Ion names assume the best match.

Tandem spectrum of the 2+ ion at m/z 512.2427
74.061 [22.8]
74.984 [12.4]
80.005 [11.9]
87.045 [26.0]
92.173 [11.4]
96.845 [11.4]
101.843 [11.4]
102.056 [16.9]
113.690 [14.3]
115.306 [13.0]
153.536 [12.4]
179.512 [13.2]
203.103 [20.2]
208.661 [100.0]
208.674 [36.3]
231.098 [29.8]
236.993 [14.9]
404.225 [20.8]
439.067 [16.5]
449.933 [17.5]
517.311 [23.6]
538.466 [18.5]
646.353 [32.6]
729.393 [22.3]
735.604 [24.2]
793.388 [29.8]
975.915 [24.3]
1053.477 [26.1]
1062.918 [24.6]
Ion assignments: 404.225 = y4, 517.311 = y5 +I, 646.353 = y6 +E, 793.388 = y7 +M(+15.99), 231.098 = b2 +TE, 729.393 = y7-CH4SO, 74.061 = a1, 203.103 = a2, 102.056 = imm. E
Best candidate: TEM(+15.99)EISRAA
P(correct): 99%
Modifications: oxidation on M3
Explained intensity: 33%
Protein match: Huntingtin-interacting protein K (HYPK, Q9NX55)
Position in protein: 92-100
Taxon: Homo sapiens
Residues whose order the peaks leave open: T1-E2, S6-A9

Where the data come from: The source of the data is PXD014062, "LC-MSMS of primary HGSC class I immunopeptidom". The sample derives from Homo sapiens. The sample: material: ovarian tumor tissue; clinical group: high-grade serous ovarian carcinoma; extract: MHC class I immunoprecipitated peptides (W6/32). A protease was not used on the sample before the peptides were measured. MS instrument: Q Exactive HF.